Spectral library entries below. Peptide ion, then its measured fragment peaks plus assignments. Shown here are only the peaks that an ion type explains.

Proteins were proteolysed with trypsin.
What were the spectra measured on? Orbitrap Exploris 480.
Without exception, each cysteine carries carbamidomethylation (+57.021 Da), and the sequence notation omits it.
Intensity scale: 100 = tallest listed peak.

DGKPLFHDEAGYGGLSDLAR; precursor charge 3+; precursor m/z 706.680
120.081 39 Imm-F
136.076 72 Imm-Y
175.119 45 y1
228.135 11 int. GGL
258.144 39 int. GLS
283.140 36 b3-H2O
301.150 8 b3
358.215 10 int. PLF
359.241 25 y3
398.213 10 b7++
455.730 20 b8++
474.264 10 y4
520.246 16 b9++
561.302 34 y5
584.276 9 b11++
610.298 19 int. PLFHD
658.353 9 b6
674.374 12 y6
730.846 20 y14++
731.393 35 y7
739.340 11 int. PLFHDE
788.426 100 y8
804.386 15 y15++
900.443 14 y17-H2O++
909.453 42 y17++
909.953 52 y17++ isotope
951.491 24 y9
1008.511 54 y10
1079.547 35 y11
1167.537 13 b11
1208.606 16 y12
1323.639 29 y13
1460.674 14 y14
Match probability: 0.99

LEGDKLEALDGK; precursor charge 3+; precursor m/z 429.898
129.102 100 y1-H2O
130.086 21 y1-NH3
147.112 38 y1
186.124 17 y2-H2O
187.108 6 y2-NH3
204.134 73 y2
215.139 38 a2
243.134 11 b2
300.151 7 b3
319.160 14 y3
414.233 7 y4-H2O
432.249 7 y4
437.256 9 y8++
503.284 12 y5
523.277 10 y10++
525.265 8 b5-H2O
543.279 5 b5
578.795 9 y11-H2O++
587.800 9 y11++
614.316 11 y6-H2O
632.321 60 y6
727.404 8 y7-H2O
745.406 39 y7
Match probability: 0.99

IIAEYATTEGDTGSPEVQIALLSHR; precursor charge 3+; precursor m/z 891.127
136.075 70 Imm-Y
157.132 31 int. IA-CO
175.118 55 y1
185.127 29 int. IA
199.179 86 a2
201.086 20 int. AE
227.101 23 int. PE
227.174 76 b2
298.210 30 b3
399.207 38 y3
512.290 34 y4
625.389 22 y5
696.414 50 y6
809.507 29 y7
937.556 60 y8
955.471 27 y18++
1262.724 100 y11
1349.725 25 y12
1406.758 30 y13
Match probability: 0.99